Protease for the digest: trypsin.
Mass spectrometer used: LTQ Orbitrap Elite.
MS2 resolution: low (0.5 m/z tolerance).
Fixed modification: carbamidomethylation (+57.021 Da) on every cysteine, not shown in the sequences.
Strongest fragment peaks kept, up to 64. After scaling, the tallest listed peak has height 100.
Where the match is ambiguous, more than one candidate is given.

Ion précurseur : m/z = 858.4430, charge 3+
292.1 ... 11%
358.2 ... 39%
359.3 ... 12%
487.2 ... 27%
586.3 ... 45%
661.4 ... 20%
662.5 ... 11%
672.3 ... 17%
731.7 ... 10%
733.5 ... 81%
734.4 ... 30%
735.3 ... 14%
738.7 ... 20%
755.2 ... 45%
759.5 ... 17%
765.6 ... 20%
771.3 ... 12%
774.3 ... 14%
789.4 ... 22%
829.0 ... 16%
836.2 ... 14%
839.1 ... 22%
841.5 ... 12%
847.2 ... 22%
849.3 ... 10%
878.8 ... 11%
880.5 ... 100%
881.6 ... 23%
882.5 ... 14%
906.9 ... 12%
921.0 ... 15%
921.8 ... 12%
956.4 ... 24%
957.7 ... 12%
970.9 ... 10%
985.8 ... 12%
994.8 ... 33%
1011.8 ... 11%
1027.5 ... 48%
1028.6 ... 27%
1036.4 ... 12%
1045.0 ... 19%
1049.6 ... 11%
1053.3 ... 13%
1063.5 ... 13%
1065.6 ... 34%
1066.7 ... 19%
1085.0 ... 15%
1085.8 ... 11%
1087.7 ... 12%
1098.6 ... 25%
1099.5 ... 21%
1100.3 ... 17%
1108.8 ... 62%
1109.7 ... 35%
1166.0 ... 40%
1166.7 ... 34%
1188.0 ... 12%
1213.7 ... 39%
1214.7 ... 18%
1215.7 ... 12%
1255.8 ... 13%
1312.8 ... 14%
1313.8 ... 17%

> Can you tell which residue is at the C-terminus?
Lysine, K.

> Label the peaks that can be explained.
y3 at 358.2 | y3 M+1 at 359.3 | y4 at 487.2 | y5 at 586.3 | y6 at 733.5 | y6 M+1 at 734.4 | b13^2 at 738.7 | y13^2 at 755.2 | b14^2 at 774.3 | y7 at 880.5 | y7 M+1 at 881.6 | b16^2 at 921.0 | b17^2 at 994.8 | y8 at 1027.5 | y8 M+1 at 1028.6 | y18^2 at 1036.4 | b9 at 1065.6 | b9 M+1 at 1066.7 | y19^2 at 1085.0 | y9 at 1098.6 | y9 M+1 at 1099.5 | b19^2 at 1108.8 | b20^2 at 1166.0 | y10 at 1213.7 | y10 M+1 at 1214.7 | y11 at 1312.8

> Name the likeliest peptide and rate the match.
1) LYKPQSSNFPVVDAFFFVENPK (confident)